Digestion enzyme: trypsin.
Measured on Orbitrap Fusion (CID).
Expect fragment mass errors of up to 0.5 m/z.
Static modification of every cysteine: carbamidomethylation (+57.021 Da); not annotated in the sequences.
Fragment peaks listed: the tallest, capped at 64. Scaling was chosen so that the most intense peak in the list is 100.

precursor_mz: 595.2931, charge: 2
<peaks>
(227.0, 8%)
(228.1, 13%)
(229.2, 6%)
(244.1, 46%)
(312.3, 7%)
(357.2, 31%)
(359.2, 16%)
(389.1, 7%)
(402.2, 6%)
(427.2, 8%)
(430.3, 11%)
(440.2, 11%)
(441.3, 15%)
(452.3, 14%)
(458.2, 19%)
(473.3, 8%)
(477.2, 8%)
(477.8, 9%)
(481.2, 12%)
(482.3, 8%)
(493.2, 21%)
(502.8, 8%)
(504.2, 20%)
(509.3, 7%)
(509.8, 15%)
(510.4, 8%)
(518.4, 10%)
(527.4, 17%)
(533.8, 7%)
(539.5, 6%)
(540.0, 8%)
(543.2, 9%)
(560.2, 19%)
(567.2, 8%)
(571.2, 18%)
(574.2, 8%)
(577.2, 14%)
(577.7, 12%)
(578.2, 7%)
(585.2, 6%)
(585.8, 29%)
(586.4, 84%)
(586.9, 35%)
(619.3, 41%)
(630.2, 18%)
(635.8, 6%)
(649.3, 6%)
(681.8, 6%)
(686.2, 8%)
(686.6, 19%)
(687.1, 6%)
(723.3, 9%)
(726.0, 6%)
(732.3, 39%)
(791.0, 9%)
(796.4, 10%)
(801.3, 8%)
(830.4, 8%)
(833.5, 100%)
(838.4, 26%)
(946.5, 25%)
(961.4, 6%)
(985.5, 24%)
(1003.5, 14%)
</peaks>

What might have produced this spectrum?
WGITLDDQNK (prob. 0.99)

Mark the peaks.
b2 (244.1); b3 (357.2); y3 (389.1); a4 (430.3); b4-H2O (440.2); b4 (458.2); y4 (504.2); b5 (571.2); p-H2O 2+ (586.4); y5 (619.3); b6 (686.2); y6 (732.3); b7 (801.3); y7 (833.5); y8 (946.5); y9-H2O (985.5); y9 (1003.5)

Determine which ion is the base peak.
m/z 833.5 is assigned as y7, that is, the last 7 residues (TLDDQNK), charge 1+.

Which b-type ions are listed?
b2, b3, b4, b5, b6 and b7.

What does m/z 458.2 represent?
Ion b4 is the peak at m/z 458.2: the first 4 residues (WGIT), charge 1+.

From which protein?
Cysteinyl-tRNA ligase anticodon binding domain-containing protein (AB1Y20_007417, A0AB34IW13), residues 627 to 636.